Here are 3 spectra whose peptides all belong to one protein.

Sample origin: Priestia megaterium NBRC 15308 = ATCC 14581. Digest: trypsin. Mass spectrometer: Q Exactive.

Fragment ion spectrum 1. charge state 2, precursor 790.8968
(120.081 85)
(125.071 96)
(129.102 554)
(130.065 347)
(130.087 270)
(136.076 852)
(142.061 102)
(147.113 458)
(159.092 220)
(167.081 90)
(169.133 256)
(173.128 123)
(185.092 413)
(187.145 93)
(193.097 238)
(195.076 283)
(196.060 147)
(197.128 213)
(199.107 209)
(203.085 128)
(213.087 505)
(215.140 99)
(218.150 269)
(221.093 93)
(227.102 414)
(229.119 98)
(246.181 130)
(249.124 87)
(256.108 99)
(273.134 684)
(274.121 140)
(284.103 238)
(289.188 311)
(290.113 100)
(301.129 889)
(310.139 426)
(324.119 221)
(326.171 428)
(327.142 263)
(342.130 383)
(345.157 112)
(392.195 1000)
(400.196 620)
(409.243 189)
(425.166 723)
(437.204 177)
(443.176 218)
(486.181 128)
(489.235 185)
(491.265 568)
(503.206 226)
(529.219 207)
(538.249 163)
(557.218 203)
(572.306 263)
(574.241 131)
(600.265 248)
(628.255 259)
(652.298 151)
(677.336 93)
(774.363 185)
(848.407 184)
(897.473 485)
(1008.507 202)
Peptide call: DPETLQPVEYYVK
Probability correct: 99%
Fragment assignments: {"129.10": "y1-H2O", "130.09": "y1-NH3", "136.08": "imm(Y)", "147.11": "y1", "185.09": "a2", "195.08": "b2-H2O", "213.09": "b2", "246.18": "y2", "324.12": "b3-H2O", "326.17": "int(PVE)", "342.13": "b3", "392.20": "y6-NH3²⁺", "409.24": "y3", "425.17": "b4-H2O", "443.18": "b4", "489.24": "int(PVEY)", "538.25": "b5-H2O", "572.31": "y4", "652.30": "int(PVEYY)", "897.47": "y7", "1008.51": "y8-NH3"}

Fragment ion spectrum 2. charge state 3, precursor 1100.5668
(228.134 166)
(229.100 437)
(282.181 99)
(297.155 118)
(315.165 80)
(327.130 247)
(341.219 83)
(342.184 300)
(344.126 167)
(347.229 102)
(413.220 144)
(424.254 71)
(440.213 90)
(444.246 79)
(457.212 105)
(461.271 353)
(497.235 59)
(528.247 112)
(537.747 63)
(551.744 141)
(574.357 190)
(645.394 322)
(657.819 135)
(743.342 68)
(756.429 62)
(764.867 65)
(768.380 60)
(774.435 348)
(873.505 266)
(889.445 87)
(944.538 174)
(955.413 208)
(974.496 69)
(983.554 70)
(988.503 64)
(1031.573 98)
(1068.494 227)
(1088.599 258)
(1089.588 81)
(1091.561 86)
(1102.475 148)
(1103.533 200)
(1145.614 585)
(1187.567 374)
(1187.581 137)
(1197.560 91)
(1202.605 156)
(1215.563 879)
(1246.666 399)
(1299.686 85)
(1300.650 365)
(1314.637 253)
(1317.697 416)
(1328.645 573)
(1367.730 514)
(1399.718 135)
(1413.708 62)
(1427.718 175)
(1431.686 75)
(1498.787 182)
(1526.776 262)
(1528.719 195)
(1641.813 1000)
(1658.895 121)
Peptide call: LPNDVEERDFIVVDPMLATGGSAVEAINSLK
Probability correct: 98%
Fragment assignments: {"228.13": "int(IN)", "229.10": "int(PM)", "297.16": "int(INS-H2O)", "315.17": "int(INS)", "327.13": "int(PND)", "342.18": "int(PML)", "344.13": "int(DPM)", "347.23": "y3", "413.22": "int(PMLA)", "440.21": "b4", "444.25": "y4-NH3", "457.21": "int(DPML)", "461.27": "y4", "574.36": "y5", "645.39": "y6", "756.43": "y7-H2O", "774.44": "y7", "873.51": "y8", "944.54": "y9", "1031.57": "y10", "1068.49": "b9", "1088.60": "y11", "1145.61": "y12", "1187.57": "a10", "1197.56": "b10-H2O", "1215.56": "b10", "1246.67": "y13", "1299.69": "y14-H2O", "1300.65": "a11", "1317.70": "y14", "1328.65": "b11", "1399.72": "a12", "1427.72": "b12", "1498.79": "a13", "1526.78": "b13", "1641.81": "b14", "1658.90": "y17"}

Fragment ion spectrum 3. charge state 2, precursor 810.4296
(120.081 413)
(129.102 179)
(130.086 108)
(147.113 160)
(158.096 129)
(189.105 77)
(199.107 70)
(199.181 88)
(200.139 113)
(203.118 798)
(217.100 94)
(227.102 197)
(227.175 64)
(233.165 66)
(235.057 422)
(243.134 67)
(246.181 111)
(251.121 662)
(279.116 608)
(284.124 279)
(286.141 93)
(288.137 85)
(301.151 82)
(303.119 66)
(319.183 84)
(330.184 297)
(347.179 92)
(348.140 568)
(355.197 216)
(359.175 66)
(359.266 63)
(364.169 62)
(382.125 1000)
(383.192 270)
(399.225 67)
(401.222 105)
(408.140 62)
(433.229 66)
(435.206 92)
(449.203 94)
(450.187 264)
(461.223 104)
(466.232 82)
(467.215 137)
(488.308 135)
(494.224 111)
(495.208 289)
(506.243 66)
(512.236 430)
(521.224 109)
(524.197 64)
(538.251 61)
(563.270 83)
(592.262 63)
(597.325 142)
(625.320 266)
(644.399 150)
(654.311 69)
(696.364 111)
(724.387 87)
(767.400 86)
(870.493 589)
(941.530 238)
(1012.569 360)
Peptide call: FMCLIAAPEGVEIVK
Probability correct: 99%
Fragment assignments: {"120.08": "imm(F)", "129.10": "y1-H2O", "130.09": "y1-NH3", "147.11": "y1", "246.18": "y2", "251.12": "a2", "279.12": "b2", "284.12": "int(PEG)", "286.14": "int(EGV)", "330.18": "int(CLI)", "348.14": "int(MCL)", "359.27": "y3", "382.13": "b3", "383.19": "int(PEGV)", "399.23": "int(GVEI)", "401.22": "int(CLIA)", "461.22": "int(MCLI)", "467.22": "a4", "488.31": "y4", "495.21": "b4", "512.24": "int(PEGVE)", "625.32": "int(PEGVEI)", "644.40": "y6", "870.49": "y8", "941.53": "y9", "1012.57": "y10"}

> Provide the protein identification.
Uracil phosphoribosyltransferase (upp, A0A0B6ATA7).

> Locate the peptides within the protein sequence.
DPETLQPVEYYVK (105-117), LPNDVEERDFIVVDPMLATGGSAVEAINSLK (118-148), FMCLIAAPEGVEIVK (157-171).

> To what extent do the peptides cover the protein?
The covered part amounts to 59 of 209 residues (28%).